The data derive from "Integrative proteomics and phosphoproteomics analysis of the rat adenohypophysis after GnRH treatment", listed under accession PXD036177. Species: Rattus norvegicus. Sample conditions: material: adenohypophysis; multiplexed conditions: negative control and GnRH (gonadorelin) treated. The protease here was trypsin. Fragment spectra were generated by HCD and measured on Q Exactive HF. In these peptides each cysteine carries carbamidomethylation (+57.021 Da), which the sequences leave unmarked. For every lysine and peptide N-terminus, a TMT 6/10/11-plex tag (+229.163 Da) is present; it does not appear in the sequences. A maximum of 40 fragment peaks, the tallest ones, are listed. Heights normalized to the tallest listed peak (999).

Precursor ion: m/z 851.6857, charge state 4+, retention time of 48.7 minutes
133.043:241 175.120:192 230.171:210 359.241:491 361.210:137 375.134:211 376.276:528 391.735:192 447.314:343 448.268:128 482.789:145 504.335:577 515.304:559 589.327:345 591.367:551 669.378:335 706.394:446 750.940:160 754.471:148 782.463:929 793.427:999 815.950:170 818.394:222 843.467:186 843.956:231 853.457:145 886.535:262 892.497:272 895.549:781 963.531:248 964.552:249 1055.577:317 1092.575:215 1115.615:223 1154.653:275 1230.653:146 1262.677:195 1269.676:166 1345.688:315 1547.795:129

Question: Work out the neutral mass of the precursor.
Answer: 3402.714 Da, where the mass equals 4 times (m/z − 1.00728).

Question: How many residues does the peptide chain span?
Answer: Residues: 30.

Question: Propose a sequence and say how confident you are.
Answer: VGEPGILCVDCSEAGPGTLGLEAVSDSGAK
Match probability: 0.99

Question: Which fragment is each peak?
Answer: y1 at 376.28, y2 at 447.31, y3 at 504.34, y4 at 591.37, y5 at 706.39, y6 at 793.43, y7 at 892.50, y8 at 963.53, y9 at 1092.58, y11 at 1262.68, y15^2 at 815.95, b3 at 515.30, b5 at 669.38, b6 at 782.46, b7 at 895.55, b8 at 1055.58, b9 at 1154.65, b10 at 1269.68, a6 at 754.47, internal CVD at 375.13, Imm-C(cam) at 133.04, cleaved tag at 230.17

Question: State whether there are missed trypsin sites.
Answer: None.

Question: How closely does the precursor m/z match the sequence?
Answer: m/z calculated: 851.6836. Resulting error: +2.5 ppm.

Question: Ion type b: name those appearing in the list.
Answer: b3, b5, b6, b7, b8, b9 and b10.

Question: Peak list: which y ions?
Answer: y1, y2, y3, y4, y5, y6, y7, y8, y9, y11 and y15.